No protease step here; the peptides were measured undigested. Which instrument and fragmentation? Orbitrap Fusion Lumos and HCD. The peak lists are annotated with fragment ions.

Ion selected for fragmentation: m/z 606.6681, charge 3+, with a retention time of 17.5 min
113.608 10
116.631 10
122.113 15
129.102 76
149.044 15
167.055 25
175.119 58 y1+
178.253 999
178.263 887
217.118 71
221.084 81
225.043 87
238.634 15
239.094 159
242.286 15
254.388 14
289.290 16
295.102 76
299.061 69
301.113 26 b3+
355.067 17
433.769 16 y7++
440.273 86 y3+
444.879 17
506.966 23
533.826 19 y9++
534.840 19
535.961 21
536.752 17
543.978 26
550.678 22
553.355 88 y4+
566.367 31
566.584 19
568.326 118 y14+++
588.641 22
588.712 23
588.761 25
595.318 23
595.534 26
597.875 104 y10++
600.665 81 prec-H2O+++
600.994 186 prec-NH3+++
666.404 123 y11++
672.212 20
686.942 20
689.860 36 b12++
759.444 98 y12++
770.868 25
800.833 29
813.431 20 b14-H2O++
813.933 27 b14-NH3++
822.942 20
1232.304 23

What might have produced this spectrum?
DGQWHKVTANKIKHR 99%